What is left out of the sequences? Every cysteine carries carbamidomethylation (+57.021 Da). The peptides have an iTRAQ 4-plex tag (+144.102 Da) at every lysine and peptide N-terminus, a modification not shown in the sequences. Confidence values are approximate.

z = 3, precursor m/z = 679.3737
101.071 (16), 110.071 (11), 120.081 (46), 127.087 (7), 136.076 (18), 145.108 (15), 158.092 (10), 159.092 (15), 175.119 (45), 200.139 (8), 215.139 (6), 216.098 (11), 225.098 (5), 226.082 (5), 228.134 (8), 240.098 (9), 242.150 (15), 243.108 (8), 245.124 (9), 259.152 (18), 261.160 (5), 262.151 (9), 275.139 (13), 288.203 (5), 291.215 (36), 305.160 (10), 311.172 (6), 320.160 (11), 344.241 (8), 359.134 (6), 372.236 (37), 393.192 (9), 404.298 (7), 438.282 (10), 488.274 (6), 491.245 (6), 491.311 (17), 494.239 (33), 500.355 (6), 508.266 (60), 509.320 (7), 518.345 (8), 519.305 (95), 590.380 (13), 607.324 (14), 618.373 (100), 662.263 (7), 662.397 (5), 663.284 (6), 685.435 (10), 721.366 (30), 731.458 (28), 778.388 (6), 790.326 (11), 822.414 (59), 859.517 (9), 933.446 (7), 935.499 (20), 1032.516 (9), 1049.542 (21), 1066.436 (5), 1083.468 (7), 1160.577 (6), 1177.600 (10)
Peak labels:
175.119,y1 +R
262.151,y2 +S
393.192,y3 +M
494.239,y4 +T
607.324,y5 +I
721.366,y6 +N
822.414,y7 +T
935.499,y8 +L
1049.542,y9 +N
1177.600,y10 +Q
259.152,b1 +N
372.236,b2 +I
519.305,b3 +F
618.373,b4 +V
731.458,b5 +L
859.517,b6 +Q
158.092,y1-NH3
245.124,y2-NH3
1032.516,y9-NH3
1160.577,y10-NH3
344.241,a2
491.311,a3
590.380,a4
200.139,NL-CO internal
215.139,LT internal
216.098,TN internal
228.134,NL internal
242.150,LQ internal
243.108,QN internal
261.160,IF internal
101.071,Q immonium
120.081,F immonium
145.108,tag ion
Best match: NIFVLQQNLTNITMSR
Confidence in the match: 99%
PTMs: only the fixed ones; Formula: C86[13C]3H150N25[15N]O26S; Calculated monoisotopic mass: 2035.1006 Da; Error: -0.7 ppm; Intensity explained: 69%; Backbone bonds with an ion: 15 of 15; Order not fixed by the main ion series: none

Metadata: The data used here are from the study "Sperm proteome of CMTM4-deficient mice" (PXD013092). organism=Mus musculus. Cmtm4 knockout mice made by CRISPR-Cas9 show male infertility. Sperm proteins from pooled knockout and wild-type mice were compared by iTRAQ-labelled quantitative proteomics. Sample details: material: sperm; itraq mix: Cmtm4 knockout and wild type. Protein cleavage by trypsin. The spectra were recorded on Q Exactive.